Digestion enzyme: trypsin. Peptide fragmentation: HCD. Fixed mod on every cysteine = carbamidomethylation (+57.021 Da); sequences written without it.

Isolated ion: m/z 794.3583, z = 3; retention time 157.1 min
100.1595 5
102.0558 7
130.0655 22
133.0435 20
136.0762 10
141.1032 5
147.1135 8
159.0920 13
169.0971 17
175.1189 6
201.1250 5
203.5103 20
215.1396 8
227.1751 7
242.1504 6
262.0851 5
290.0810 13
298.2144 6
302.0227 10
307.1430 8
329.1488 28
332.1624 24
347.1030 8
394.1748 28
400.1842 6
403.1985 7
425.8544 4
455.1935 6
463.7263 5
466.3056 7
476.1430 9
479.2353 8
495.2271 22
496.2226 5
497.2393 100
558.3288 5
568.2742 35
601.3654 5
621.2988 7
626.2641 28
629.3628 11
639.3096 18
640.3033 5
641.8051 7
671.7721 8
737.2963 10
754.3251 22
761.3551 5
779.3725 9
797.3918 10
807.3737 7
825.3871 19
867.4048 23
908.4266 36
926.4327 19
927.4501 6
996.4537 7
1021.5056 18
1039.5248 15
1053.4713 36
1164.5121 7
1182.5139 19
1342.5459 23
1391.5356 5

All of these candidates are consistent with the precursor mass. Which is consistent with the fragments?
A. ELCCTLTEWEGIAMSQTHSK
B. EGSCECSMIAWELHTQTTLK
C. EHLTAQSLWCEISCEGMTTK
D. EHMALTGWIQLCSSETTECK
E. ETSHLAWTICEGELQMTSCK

Chosen: E (ETSHLAWTICEGELQMTSCK). Match counts for b and y ions: 1 for A, 1 for B, 1 for C, 5 for D and 19 for E.

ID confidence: 0.99
Ions assigned:
a1	102.0558
imm C(cam)	133.0435
y1	147.1135
imm W	159.0920
int(TI)	215.1396
int(LQ)	242.1504
int(CE-28)	262.0851
int(CE)	290.0810
y2	307.1430
int(CEG)	347.1030
y3	394.1748
b4	455.1935
b8(2+)	463.7263
int(CEGE)	476.1430
y4	495.2271
b5	568.2742
b6-18	621.2988
y5	626.2641
b6	639.3096
y11(2+)	671.7721
y6-17	737.2963
y6	754.3251
a7	797.3918
b7-18	807.3737
b7	825.3871
y7	867.4048
b8-18	908.4266
b8	926.4327
y8	996.4537
b9-18	1021.5056
b9	1039.5248
y9	1053.4713
y10-18	1164.5121
y10	1182.5139
y11	1342.5459